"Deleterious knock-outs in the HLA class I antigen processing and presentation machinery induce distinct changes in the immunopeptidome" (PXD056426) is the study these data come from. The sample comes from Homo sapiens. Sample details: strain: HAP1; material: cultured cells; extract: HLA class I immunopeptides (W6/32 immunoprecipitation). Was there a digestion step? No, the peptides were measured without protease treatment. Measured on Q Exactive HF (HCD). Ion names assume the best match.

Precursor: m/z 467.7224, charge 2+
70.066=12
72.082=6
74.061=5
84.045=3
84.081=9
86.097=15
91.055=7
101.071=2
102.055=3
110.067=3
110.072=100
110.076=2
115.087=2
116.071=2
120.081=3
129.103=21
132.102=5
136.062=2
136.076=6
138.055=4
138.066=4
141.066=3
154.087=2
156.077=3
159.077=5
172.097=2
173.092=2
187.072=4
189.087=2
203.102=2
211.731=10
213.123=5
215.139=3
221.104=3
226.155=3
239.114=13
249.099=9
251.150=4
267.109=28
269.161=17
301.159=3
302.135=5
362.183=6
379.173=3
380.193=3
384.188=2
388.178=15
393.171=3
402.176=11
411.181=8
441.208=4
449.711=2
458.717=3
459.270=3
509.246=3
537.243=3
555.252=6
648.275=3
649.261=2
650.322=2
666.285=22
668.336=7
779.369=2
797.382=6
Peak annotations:
mz,ion
132.102,y1
269.161,y2
384.188,y3
441.208,y4
555.252,y5
668.336,y6
797.382,y7
267.109,b2
380.193,b3
666.285,b6
402.176,b7^2+
251.150,y2-H2O
537.243,y5-H2O
650.322,y6-H2O
779.369,y7-H2O
249.099,b2-H2O
362.183,b3-H2O
648.275,b6-H2O
649.261,b6-NH3
393.171,b7-H2O^2+
239.114,a2
458.717,parent-H2O^2+
84.045,immonium E-H2O
86.097,immonium L/I
102.055,immonium E
110.072,immonium H
Match: HEINGDHL (very high, 99%)
Modifications: none
Chemical formula: C39H59N13O14
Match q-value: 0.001
Observed mass: 933.430 Da
Residues the ladder does not order: none